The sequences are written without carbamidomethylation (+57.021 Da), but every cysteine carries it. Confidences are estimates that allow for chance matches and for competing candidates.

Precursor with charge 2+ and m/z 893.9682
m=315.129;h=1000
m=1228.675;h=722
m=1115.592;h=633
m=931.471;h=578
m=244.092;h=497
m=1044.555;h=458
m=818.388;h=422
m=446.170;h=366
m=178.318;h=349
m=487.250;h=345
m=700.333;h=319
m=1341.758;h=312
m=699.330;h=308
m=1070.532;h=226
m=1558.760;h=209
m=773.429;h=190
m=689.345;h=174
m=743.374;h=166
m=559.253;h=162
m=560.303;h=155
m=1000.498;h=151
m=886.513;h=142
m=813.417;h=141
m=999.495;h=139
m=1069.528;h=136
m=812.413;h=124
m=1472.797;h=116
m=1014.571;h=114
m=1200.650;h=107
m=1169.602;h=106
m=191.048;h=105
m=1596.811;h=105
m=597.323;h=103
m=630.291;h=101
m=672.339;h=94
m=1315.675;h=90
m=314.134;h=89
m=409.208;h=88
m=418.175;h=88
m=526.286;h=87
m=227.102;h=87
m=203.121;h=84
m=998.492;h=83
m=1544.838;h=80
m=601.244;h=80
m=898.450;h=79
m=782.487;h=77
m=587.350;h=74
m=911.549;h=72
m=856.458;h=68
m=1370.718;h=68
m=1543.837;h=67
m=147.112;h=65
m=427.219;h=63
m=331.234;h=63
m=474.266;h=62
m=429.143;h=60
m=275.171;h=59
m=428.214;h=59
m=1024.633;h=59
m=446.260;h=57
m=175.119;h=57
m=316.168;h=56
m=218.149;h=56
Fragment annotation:
y1 +K 147.112
y2 +A 218.149
y3 +L 331.234
y4 +D 446.260
y5 +N 560.303
y6 +E 689.345
y7 +E 818.388
y8 +L 931.471
y9 +L 1044.555
y10 +A 1115.592
y11 +L 1228.675
y12 +I 1341.758
y13 +M 1472.797
y14 +A 1543.837
b2 +DQ 244.092
b3 +A 315.129
b4 +M 446.170
b5 +I 559.253
b6 +L 672.339
b7 +A 743.374
b8 +L 856.458
b4-NH3 429.143
a4 418.175
internal AMI 316.168
y14 13C 1544.838
What it could be:
  DQAMILALLEENDLAK - 0.99
Modifications: none
Molecular formula: C77H131N19O27S
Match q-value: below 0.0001
Another precursor seems to contribute: VMGGEDWQLWIDALR (2+), giving y1 175.119, y4 474.266, y5 587.350, y6 773.429, y7 886.513, y8 1014.571, y9 1200.650, y10 1315.675, y13 1558.760

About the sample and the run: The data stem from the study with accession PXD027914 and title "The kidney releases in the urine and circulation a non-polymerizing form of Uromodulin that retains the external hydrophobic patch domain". Recorded for this sample: organism: Homo sapiens; method: Orbitrap Fusion Lumos, trypsin digest, EThcD. The proteins were cleaved with trypsin. Fragmentation = HCD.